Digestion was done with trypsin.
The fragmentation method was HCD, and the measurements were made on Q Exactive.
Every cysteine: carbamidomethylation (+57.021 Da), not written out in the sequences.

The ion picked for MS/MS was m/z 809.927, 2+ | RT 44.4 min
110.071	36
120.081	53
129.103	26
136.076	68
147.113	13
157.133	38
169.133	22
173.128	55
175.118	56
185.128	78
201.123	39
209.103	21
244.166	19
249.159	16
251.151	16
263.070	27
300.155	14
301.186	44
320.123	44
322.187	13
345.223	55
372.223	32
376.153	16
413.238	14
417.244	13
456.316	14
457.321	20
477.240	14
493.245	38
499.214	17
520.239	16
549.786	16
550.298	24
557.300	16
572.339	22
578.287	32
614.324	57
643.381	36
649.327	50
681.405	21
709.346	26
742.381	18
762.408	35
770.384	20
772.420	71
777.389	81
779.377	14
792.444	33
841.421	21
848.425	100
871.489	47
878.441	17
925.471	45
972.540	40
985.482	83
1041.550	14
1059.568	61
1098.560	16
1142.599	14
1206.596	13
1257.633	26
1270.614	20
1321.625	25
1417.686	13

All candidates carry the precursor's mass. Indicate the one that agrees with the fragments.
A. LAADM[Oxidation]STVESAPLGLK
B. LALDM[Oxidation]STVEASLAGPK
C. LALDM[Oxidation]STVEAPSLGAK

The answer is B, LALDM[Oxidation]STVEASLAGPK. The counts of b and y ions that match are 2 for A, 14 for B and 11 for C.

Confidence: near certain, 99%
Fragment ions: 185.128 (b2), 772.420 (y8), 1059.568 (y11), 871.489 (y9), 301.186 (y3), 972.540 (y10), 157.133 (a2), 643.381 (y7), 372.223 (y4), 709.346 (y14-NH3²⁺), 1257.633 (y13-CH4SO), 129.103 (y1-H2O), 1321.625 (y13), 572.339 (y6), 244.166 (y2), 376.153 (internal LDM[Oxidation]), 1142.599 (y12-CH4SO), 1041.550 (y11-H2O), 300.155 (internal ALD), 413.238 (b4), 1417.686 (y14-NH3), 147.113 (y1), 1206.596 (y12)